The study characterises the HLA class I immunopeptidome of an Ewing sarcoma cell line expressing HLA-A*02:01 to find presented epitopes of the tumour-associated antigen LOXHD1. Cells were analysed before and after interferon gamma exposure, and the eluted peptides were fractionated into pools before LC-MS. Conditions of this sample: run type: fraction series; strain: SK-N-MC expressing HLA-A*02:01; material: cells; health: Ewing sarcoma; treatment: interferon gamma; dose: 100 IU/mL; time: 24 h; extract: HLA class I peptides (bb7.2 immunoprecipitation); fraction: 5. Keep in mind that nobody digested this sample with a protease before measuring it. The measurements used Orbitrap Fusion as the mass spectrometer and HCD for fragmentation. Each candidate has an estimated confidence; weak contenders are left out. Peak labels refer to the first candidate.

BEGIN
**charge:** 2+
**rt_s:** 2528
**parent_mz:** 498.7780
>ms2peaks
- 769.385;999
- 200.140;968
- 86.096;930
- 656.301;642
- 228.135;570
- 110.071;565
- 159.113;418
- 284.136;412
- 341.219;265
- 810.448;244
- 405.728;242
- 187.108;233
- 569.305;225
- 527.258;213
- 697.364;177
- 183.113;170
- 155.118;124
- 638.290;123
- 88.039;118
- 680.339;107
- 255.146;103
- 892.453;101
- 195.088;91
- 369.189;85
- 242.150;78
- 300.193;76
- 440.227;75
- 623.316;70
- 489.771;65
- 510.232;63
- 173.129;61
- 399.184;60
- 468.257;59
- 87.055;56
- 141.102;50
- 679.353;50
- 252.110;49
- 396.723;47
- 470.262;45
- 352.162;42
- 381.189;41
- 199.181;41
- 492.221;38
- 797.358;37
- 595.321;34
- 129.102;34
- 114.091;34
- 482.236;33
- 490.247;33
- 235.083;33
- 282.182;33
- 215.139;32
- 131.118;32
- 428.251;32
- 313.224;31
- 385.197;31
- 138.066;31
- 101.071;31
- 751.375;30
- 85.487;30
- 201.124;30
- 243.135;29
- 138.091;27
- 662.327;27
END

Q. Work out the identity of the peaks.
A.
255.146: y2
369.189: y3
468.257: y4
569.305: y5
697.364: y6
810.448: y7
405.728: y7(2+)
187.108: b2
300.193: b3
428.251: b4
352.162: y3-NH3
679.353: y6-H2O
680.339: y6-NH3
396.723: y7-H2O(2+)
282.182: b3-H2O
159.113: a2
489.771: precursor-H2O(2+)
86.096: immonium L/I
87.055: immonium N
101.071: immonium Q
110.071: immonium H

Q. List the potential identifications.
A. SVIQTVNHV (confidence 99%)
Apparently also in the isolation window: NLIESGVHGA/2 at m/z 498.76, with b2 228.135, y3 284.136, b3 341.219, y5 440.227, b4 470.262, y6 527.258, y7 656.301, y8 769.385